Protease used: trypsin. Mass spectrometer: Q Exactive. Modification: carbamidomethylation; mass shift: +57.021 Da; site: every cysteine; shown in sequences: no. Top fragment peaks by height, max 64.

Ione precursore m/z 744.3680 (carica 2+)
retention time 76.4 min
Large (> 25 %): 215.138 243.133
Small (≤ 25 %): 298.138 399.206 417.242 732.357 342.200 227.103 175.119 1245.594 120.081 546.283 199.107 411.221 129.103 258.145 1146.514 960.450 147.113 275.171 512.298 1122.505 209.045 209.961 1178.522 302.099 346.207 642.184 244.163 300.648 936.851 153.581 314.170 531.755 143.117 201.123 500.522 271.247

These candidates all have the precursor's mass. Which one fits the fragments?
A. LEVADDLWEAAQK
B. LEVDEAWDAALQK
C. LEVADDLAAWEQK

A fits best. The counts of b and y ions that match are 9 for A, 5 for B and 6 for C.

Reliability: 99%
Marked peaks:
129.103,y1-H2O
147.113,y1
215.138,a2
243.133,b2
258.145,y2-NH3
275.171,y2
342.200,b3
346.207,y3
417.242,y4
546.283,y5
732.357,y6
1146.514,y10
1245.594,y11